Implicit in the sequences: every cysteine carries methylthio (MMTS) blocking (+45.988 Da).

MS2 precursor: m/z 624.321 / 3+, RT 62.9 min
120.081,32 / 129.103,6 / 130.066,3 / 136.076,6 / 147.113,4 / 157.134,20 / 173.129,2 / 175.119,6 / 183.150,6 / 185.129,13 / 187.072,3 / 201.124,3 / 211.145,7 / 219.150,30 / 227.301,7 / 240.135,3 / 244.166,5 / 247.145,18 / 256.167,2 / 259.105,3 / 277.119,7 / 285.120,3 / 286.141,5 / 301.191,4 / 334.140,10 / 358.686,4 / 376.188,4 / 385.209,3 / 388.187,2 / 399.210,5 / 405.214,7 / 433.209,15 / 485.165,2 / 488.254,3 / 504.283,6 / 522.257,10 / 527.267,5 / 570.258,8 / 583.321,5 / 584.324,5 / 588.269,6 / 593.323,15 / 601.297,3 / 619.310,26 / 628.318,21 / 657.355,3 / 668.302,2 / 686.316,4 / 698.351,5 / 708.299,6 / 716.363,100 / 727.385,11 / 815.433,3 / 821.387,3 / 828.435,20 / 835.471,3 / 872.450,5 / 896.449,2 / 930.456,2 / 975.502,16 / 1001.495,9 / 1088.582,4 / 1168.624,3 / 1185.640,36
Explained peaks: 175.119: y1 +R | 399.210: y3 +SH | 527.267: y4 +Q | 628.318: y5 +T | 727.385: y6 +V | 828.435: y7 +T | 975.502: y8 +F | 488.254: y8^2 | 1088.582: y9 +L | 1185.640: y10 +P | 593.323: y10^2 | 657.355: y12^2 +GA | 185.129: b2 +LA | 686.316: b8 | 896.449: b10 +PL | 584.324: y10-H2O^2 | 668.302: b8-H2O | 157.134: a2 | 259.105: int(SNG) | 120.081: imm(F)
Leading candidate: LAGDSNGAPLFTVTQSHR [firm]
Mods: none
Elemental formula: C80H127N25O27
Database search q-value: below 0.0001
Neutral mass: 1869.941 Da

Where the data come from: The biological source of the sample is Arabidopsis thaliana. Conditions of this sample: strain: Col-0; material: seedlings, 7-day-old; extract: streptavidin pull-down of biotinylated proteins, on-bead trypsin digest. The peptides come from proteins digested with trypsin. The mass spectrometer used was Orbitrap Exploris 480, with HCD as the fragmentation method.